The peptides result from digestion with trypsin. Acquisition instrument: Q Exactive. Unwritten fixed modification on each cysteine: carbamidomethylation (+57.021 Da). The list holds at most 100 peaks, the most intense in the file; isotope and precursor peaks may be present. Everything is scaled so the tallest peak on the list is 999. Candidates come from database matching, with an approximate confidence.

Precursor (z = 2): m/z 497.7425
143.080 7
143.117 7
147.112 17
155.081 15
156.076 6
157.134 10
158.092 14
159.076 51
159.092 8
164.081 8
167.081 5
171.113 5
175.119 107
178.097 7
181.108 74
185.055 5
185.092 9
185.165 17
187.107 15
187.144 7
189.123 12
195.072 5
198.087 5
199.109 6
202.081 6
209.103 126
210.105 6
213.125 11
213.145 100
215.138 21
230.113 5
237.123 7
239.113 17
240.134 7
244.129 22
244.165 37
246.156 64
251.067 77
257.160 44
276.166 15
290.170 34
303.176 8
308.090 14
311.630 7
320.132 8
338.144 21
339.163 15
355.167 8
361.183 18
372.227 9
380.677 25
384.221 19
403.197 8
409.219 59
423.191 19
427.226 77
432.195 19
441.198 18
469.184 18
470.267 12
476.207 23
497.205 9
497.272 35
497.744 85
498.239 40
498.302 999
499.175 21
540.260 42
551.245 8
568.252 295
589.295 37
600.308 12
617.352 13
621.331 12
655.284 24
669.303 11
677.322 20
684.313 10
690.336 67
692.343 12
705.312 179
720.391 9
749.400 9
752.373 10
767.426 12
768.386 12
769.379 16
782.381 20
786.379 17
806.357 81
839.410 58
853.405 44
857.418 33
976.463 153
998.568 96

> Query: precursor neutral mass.
Taking the proton mass 1.00728 off the m/z and then multiplying by 2 gives 993.470 Da.

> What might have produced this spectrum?
HAEMVHTGL (0.99)

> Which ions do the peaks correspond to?
159.076: int(TG)
171.113: y2-H2O
181.108: a2
189.123: y2
209.103: b2
210.105: b2 M+1
239.113: int(HT)
290.170: y3
320.132: b3-H2O
338.144: b3
409.219: y4-H2O
423.191: b8-H2O 2+
427.226: y4
432.195: b8 2+
469.184: b4
497.744: precursor 2+
540.260: a5
568.252: b5
705.312: b6
786.379: y7
806.357: b7
839.410: y8-H2O
857.418: y8

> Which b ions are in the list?
b2, b3, b4, b5, b6, b7 and b8.

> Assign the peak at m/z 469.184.
Ion b4 is the peak at m/z 469.184: the first 4 residues (HAEM), charge 1+.

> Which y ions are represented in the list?
y2, y3, y4, y7 and y8.